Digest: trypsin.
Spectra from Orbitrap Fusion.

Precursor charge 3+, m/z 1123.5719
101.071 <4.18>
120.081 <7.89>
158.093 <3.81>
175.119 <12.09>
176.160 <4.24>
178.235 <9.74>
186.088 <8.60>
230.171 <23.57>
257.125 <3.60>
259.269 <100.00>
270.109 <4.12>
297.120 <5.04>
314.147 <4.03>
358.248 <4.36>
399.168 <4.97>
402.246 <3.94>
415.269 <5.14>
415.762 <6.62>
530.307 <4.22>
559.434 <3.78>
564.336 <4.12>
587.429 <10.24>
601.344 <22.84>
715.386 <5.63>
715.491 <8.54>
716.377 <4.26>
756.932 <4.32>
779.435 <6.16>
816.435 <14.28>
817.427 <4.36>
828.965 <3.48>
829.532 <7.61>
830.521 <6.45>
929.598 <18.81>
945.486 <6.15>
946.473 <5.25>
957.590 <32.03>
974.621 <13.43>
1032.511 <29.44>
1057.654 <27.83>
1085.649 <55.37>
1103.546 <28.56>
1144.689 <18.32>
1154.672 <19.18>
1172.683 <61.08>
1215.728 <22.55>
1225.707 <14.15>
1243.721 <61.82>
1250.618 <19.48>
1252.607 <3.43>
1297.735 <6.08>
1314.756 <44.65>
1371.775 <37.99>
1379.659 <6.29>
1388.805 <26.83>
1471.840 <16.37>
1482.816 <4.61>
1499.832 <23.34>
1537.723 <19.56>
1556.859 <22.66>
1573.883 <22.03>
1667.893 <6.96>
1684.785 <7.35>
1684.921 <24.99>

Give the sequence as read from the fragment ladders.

Taking the precursor at m/z 1123.5719 with its charge of 3+, we get a neutral mass of 3367.694 Da.

Start at 19.018 (water plus a proton) and follow the y series from the C-terminus:
y1 175.119: +156.101 = R
y3 402.246: +227.127 = a gap that may be A + R, or L/I + N, or Q + V (this step gives no order)
y4 530.307: +128.061 = Q
y5 601.344: +71.037 = A
y6 715.386: +114.042 = N
y7 816.435: +101.049 = T
y8 945.486: +129.051 = E
y9 1032.511: +87.025 = S
y10 1103.546: +71.035 = A
y11 1250.618: +147.072 = F
y12 1379.659: +129.041 = E
y14 1537.723: +158.064 = a gap that may be A + S, or G + T (this step gives no order)
y15 1684.785: +147.062 = F
Delta mass, final y ion to intact peptide (MH+): 1683.92 = a gap (residues unknown)

In the b series, reading runs from the N-terminus and begins at a proton (1.007):
b1 587.429: +586.422 = K(+229.16) with the terminal +229.16
b2 715.491: +128.062 = Q
b3 829.532: +114.041 = N
b4 957.590: +128.058 = Q
b5 1085.649: +128.059 = Q
b6 1172.683: +87.034 = S
b7 1243.721: +71.038 = A
b8 1314.756: +71.035 = A
b9 1371.775: +57.019 = G
b10 1499.832: +128.057 = Q
b11 1556.859: +57.027 = G
b12 1684.921: +128.062 = Q

Combined: (tmt)-K(tmt)QNQQSAAGQGQF[158.064 Da]EFASETNAQ[227.127 Da]R. These steps give only the mass of each gap.

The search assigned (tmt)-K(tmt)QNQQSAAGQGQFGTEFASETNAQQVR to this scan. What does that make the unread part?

158.064 Da is GT, whose residues add up to 158.069.
227.127 Da is QV, whose residues add up to 227.127.
Calculated mass 3367.691 Da; observed 3367.694 Da.

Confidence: 99%
Labelled peaks: immonium Q 101.071, immonium F 120.081, y1-NH3 158.093, y1 175.119, int(GQ) 186.088, whole tag 230.171, int(QQ) 257.125, int(QGQ) 314.147, b2++ 358.248, y3 402.246, b3++ 415.269, y4 530.307, a1 559.434, b1 587.429, y5 601.344, y6 715.386, b2 715.491, y7 816.435, b3 829.532, a4 929.598, y8 945.486, b4 957.590, y9 1032.511, a5 1057.654, b5 1085.649, y10 1103.546, a6 1144.689, b6-H2O 1154.672, b6 1172.683, a7 1215.728, b7-H2O 1225.707, b7 1243.721, y11 1250.618, b8-NH3 1297.735, b8 1314.756, b9 1371.775, y12 1379.659, a10 1471.840, b10-NH3 1482.816, b10 1499.832, y14 1537.723, b11 1556.859, b12-NH3 1667.893, y15 1684.785, b12 1684.921